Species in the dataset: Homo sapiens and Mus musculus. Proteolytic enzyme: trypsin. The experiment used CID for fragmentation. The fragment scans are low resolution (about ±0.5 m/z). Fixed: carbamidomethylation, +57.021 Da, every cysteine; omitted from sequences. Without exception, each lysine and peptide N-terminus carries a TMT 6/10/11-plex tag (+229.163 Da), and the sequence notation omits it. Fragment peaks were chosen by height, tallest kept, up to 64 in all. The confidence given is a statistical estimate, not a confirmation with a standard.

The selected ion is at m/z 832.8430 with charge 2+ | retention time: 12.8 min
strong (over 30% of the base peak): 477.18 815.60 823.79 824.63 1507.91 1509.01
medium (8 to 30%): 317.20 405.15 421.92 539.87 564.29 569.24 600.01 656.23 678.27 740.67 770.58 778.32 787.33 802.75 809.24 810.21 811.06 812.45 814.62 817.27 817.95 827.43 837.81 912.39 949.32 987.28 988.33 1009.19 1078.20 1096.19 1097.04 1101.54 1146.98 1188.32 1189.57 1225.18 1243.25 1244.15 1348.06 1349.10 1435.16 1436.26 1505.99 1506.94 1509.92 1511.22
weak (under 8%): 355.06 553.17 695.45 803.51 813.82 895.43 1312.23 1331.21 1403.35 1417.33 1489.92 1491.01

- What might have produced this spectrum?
  - SCSNCGNSFCSR	very strong, 99%

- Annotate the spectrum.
  421.92 y3 +CSR | 569.24 y4 +F | 656.23 y5 +S | 827.43 y7 +GN | 987.28 y8 +C | 1101.54 y9 +N | 1188.32 y10 +S | 317.20 b1 +S | 477.18 b2 +C | 564.29 b3 +S | 678.27 b4 +N | 895.43 b6 +CG | 1009.19 b7 +N | 1096.19 b8 +S | 1243.25 b9 +F | 1403.35 b10 +C | 809.24 y7-H2O | 1331.21 y11-NH3 | 1078.20 b8-H2O | 405.15 y3-NH3 or y7-H2O(2+) | 810.21 a5 or y7-NH3 | 823.79 p-H2O(2+) | 988.33 y8 iso1 | 1097.04 b8 iso1

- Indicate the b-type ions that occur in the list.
  b1, b2, b3, b4, b6, b7, b8, b9 and b10.

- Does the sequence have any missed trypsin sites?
  Missed cleavages: none.

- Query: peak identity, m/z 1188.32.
  m/z: 1188.32 | Ion: y10 | Description: the last 10 residues (SNCGNSFCSR), charge 1+